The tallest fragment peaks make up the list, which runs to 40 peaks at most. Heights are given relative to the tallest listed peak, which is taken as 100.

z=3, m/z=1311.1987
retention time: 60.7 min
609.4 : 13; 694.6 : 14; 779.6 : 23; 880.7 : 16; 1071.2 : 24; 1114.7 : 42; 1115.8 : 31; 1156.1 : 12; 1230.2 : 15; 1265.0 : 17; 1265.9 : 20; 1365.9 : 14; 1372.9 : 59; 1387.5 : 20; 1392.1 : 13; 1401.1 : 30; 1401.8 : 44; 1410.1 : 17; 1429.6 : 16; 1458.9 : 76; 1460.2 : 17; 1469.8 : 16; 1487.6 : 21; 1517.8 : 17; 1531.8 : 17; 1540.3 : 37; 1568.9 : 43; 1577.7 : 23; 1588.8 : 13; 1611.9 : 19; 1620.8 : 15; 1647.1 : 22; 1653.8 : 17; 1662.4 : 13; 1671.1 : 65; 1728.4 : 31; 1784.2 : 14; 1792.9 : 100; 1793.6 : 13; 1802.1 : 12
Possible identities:
  (+57.02)-YQEDTC(+57.02)YGDAGSAFAVHDLEEDTWYATGILSFDK (0.25)
Observed mass: 3930.574 Da
Labelled peaks: {"609.4": "y5", "694.6": "b5", "779.6": "y7", "880.7": "y8", "1114.7": "y10", "1115.8": "y10 M+1", "1265.0": "y22^2", "1387.5": "b12-NH3", "1401.8": "y12", "1410.1": "b24^2", "1429.6": "y26^2", "1517.8": "b26-H2O^2", "1662.4": "b29^2"}

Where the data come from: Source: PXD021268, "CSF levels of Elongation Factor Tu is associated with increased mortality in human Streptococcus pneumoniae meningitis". The material is from Homo sapiens. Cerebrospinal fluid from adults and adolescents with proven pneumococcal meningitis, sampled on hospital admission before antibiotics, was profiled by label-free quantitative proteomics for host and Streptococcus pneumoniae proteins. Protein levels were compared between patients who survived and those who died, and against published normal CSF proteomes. Sample conditions: material: cerebrospinal fluid; clinical group: pneumococcal meningitis; time: hospital admission, before antibiotics. The protease used was trypsin. Acquisition details: instrument LTQ Orbitrap, fragmentation CID. MS2 resolution: low (0.5 m/z tolerance).